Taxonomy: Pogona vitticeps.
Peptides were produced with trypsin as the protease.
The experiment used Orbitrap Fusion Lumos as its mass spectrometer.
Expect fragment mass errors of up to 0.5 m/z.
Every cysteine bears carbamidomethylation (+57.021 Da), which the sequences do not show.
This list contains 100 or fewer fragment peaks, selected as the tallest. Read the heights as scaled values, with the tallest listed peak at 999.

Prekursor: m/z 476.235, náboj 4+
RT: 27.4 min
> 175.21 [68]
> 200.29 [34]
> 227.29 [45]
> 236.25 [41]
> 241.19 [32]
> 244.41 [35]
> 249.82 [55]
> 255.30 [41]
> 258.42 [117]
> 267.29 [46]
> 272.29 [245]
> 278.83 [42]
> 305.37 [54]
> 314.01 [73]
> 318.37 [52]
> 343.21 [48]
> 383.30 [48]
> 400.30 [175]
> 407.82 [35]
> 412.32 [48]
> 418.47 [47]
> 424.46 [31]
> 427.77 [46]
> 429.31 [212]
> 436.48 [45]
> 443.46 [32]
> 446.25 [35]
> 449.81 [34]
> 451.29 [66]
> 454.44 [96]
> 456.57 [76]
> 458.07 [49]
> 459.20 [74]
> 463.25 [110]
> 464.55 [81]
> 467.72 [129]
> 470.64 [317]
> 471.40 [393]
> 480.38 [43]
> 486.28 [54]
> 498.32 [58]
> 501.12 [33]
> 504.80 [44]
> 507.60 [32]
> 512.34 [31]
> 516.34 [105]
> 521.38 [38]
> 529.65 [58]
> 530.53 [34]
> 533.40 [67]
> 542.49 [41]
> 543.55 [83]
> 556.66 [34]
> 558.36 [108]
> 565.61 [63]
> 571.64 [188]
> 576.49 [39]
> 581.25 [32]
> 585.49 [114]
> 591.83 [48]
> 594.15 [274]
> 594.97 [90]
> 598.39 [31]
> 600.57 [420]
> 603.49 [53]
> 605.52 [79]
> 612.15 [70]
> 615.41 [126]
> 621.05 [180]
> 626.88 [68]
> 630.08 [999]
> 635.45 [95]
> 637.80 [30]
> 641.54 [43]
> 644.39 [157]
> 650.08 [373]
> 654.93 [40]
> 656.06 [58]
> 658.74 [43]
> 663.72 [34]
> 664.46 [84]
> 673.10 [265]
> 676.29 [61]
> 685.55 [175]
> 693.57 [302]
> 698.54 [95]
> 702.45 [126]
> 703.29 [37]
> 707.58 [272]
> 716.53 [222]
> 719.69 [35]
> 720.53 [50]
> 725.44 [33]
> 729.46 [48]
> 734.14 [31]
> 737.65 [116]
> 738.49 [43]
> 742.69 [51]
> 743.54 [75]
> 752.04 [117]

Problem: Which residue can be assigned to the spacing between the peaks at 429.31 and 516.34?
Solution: The observed gap, 87.03, agrees with the residue mass of serine (S), 87.03.

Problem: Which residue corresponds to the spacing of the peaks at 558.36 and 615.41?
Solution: The difference is 57.05, which corresponds to glycine (G), residue mass 57.02.

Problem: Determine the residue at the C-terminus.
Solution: Arginine (R).

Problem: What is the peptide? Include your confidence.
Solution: SRGQSQAEREGTGSAQPR [99%]

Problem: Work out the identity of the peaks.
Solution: y(12)++ (630.08) | y(4) (471.40) | y(13)++ (693.57) | b(11)++ or y(11)++ (594.15) | b(14)-H2O++ (707.58) | b(13)++ (673.10) | y(2) (272.29) | y(7) or b(14)++ (716.53) | b(4) (429.31) | y(12)-H2O++ (621.05) | y(3) (400.30) | b(6) or b(12)++ (644.39) | y(6) (615.41) | b(15)++ (752.04) | y(14)++ (737.65) | y(13)+++ (463.25) | y(5) (558.36) | b(5) (516.34) | b(12)-H2O++ (635.45) | y(1) (175.21)

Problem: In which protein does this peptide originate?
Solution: Membrane-associated phosphatidylinositol transfer protein 1 isoform X1 (PITPNM1, A0ABM5F849), residues 1225 to 1242.

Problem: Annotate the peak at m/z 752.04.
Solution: m/z 752.04 = b(15)++; the first 15 residues (SRGQSQAEREGTGSA), charge 2+.